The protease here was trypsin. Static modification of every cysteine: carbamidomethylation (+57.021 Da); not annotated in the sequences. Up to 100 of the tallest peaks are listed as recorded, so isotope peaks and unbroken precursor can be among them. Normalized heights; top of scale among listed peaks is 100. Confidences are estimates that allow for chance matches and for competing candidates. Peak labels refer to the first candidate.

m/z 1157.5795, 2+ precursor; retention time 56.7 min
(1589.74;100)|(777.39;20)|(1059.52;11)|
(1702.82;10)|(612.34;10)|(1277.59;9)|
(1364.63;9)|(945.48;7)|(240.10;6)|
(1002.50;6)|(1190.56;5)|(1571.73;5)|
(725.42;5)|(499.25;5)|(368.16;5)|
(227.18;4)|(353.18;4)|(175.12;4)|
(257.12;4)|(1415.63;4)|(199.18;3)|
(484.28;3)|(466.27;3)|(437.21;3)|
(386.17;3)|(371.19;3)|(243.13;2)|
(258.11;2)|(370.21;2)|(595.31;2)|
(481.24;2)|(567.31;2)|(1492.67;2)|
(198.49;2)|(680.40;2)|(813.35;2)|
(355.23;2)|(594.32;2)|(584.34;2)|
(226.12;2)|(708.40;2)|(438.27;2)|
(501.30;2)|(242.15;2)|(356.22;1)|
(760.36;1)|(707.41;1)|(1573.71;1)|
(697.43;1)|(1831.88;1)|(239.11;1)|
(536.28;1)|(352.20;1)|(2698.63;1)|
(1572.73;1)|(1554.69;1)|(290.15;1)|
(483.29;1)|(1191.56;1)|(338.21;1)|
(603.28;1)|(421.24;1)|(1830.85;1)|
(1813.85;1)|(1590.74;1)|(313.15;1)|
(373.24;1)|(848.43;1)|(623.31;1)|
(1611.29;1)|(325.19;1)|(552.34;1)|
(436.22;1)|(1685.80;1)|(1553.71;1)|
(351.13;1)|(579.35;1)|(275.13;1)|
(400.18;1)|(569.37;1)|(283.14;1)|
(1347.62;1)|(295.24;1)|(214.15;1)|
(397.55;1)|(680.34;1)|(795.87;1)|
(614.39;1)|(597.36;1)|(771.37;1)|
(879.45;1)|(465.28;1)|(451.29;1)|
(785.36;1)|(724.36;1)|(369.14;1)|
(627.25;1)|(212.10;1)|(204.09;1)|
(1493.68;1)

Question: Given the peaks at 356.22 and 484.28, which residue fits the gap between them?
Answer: It works out to 128.06, which fits glutamine (Q) (residue mass 128.06).

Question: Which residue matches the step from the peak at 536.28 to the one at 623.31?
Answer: Observed 87.03, residue mass 87.03, matched to serine (S).

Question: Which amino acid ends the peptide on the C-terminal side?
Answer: Arginine (R)

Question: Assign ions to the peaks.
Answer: [(175.12, "y1 +R"), (290.15, "y2 +D"), (437.21, "y3 +F"), (536.28, "y4 +V"), (623.31, "y5 +S"), (680.34, "y6 +G"), (777.39, "y7 +P"), (848.43, "y8 +A"), (945.48, "y9 +P"), (1002.50, "y10 +G"), (1059.52, "y11 +G"), (1190.56, "y12 +M"), (1277.59, "y13 +S"), (1364.63, "y14 +S"), (1492.67, "y15 +Q"), (1589.74, "y16 +P"), (1702.82, "y17 +L"), (227.18, "b2 +IL"), (356.22, "b3 +E"), (484.28, "b4 +Q"), (612.34, "b5 +Q"), (725.42, "b6 +L"), (760.36, "y7-NH3"), (1571.73, "y16-H2O"), (1685.80, "y17-NH3"), (1813.85, "y18-NH3"), (338.21, "b3-H2O"), (466.27, "b4-H2O"), (594.32, "b5-H2O"), (595.31, "b5-NH3"), (707.41, "b6-H2O"), (708.40, "b6-NH3"), (199.18, "a2"), (584.34, "a5"), (697.43, "a6"), (212.10, "internal GGP"), (214.15, "internal QL-CO"), (226.12, "internal PQ"), (240.10, "internal EQ-H2O"), (242.15, "internal QL"), (243.13, "internal LE"), (257.12, "internal QQ"), (258.11, "internal EQ"), (283.14, "internal GGPA"), (313.15, "internal PQS"), (353.18, "internal LEQ-H2O"), (368.16, "internal EQQ-H2O"), (370.21, "internal QQL"), (371.19, "internal LEQ"), (386.17, "internal EQQ"), (400.18, "internal PQSS"), (499.25, "internal LEQQ"), (603.28, "internal PGSVFD"), (1191.56, "y12 M+1"), (1493.68, "y15 M+1"), (1572.73, "y16-H2O M+1"), (1590.74, "y16 M+1")]

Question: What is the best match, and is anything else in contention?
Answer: ILEQQLPQSSMGGPAPGSVFDR
Match confidence: very high